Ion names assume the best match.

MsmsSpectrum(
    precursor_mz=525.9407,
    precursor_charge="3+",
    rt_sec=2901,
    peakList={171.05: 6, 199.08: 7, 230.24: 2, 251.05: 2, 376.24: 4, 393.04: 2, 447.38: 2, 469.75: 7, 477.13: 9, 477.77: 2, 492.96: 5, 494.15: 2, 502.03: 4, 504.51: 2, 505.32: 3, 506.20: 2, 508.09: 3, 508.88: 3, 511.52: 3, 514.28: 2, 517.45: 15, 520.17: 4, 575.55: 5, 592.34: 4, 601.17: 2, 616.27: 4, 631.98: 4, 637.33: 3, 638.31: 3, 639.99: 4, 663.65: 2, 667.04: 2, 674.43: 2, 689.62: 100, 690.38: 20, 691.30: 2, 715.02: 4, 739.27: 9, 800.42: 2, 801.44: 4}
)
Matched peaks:
- a2, 171.05
- b2, 199.08
- b11^3, 477.13
- y7^2, 502.03
- y2, 505.32
- y3, 592.34
- y9^2, 631.98
- y10^2, 689.62
- b11^2, 715.02
- y11^2, 739.27
Top candidate: VVDLM(ox)AHMASK(tmt)E
ID confidence: 65%
Also possible: VVDLMAHM(ox)ASK(tmt)E (prob. 30%)
Source protein: Glyceraldehyde-3-phosphate dehydrogenase (GAPDH, P04406)
Location: 324-335
Measured neutral mass: 1574.800 Da

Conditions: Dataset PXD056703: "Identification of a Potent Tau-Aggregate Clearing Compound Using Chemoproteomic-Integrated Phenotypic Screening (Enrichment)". Species: Homo sapiens. Sample conditions: strain: SH-SY5Y; material: cell lysate; extract: streptavidin enrichment of probe-labelled proteins. Enzyme used for proteolysis: trypsin. MS2 spectra: CID, acquired on Orbitrap Fusion Lumos. MS2 resolution: low (0.5 m/z tolerance).